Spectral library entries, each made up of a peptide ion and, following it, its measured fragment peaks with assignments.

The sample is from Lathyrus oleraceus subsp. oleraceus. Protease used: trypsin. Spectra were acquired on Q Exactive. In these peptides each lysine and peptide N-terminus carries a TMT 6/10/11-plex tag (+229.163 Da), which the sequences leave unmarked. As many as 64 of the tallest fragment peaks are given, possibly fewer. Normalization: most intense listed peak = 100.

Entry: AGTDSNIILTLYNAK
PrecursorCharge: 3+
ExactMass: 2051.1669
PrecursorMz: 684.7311
mz_values: [110.072,120.081,136.075,173.149,186.153,187.144,188.160,197.128,199.181,202.082,215.139,227.175,230.170,249.160,253.248,255.256,257.262,259.267,273.212,301.207,310.213,313.243,315.259,319.218,322.166,343.254,351.312,376.276,413.219,447.313,457.299,459.277,463.309,478.766,489.361,511.343,544.329,561.355,572.324,574.302,602.372,643.323,661.334,707.392,724.419,747.384,757.366,774.377,775.378,837.503,860.467,888.462,938.549,973.551,1001.546,1033.625,1051.629,1114.623,1197.669,1291.770,1509.446,1609.557,1830.530,1878.370]
intensity_values: [3,6,12,1,1,4,1,2,2,2,3,2,27,1,27,30,25,23,2,5,5,1,2,4,3,2,2,21,1,17,2,2,2,1,2,2,4,19,2,19,4,5,11,2,26,10,7,1,100,5,14,45,4,1,10,1,2,2,4,1,1,2,1,2]
ion: [null,null,"immonium Y",null,null,"int. LT-CO",null,"int. LT-H2O","int. II-CO","int. SN","int. LT","int. II","cleaved tag",null,null,null,null,null,"a1","b1",null,null,null,null,null,null,null,"y1",null,"y2",null,"b3",null,null,null,null,"y3-NH3","y3",null,"b4",null,"b5-H2O","b5","y4-NH3","y4","a6","b6-H2O",null,"b6","y5","a7","b7","y6","a8","b8","y7-H2O","y7","b9","b10-H2O",null,null,null,null,null]
Certainty: 99%

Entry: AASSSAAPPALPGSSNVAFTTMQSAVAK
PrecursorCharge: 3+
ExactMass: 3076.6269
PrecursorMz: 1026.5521
mz_values: [155.081,185.092,195.112,214.118,230.170,242.113,253.250,255.252,257.261,258.146,259.267,266.150,285.155,301.151,301.207,311.134,316.132,351.239,372.244,376.275,379.233,392.345,400.849,403.198,408.151,425.178,425.238,426.162,436.738,443.189,447.313,485.261,491.145,507.223,514.262,518.312,539.029,542.257,546.311,546.381,605.346,613.296,615.331,617.418,619.204,633.339,676.383,686.368,704.378,704.449,747.417,774.410,775.415,815.487,832.511,983.412,1040.559,1064.600,1153.645,1165.647,1312.708,2034.042,2184.351,2492.039]
intensity_values: [3,2,4,3,21,4,25,22,13,3,8,18,2,2,7,5,2,8,6,27,12,2,2,3,3,6,3,5,4,4,28,3,2,2,5,3,2,9,4,15,4,5,4,9,3,23,9,9,47,14,6,3,100,5,8,3,5,5,10,12,4,4,4,5]
ion: ["int. PG",null,"int. PP","int. NV","cleaved tag","int. PGS",null,null,null,"int. SAV",null,"int. APP","int. NVA","int. SNV","b1",null,null,null,"b2","y1","int. PPAL",null,null,null,null,null,null,null,null,"int. PGSSN","y2",null,null,null,null,"a4",null,"int. PGSSNV","b4","y3","a5",null,"b5-H2O","y4",null,"b5","a6","b6-H2O","b6","y5","a7",null,"b7","y6-NH3","y6",null,"b10","y8","b11","y9","y10",null,null,null]
Certainty: 99%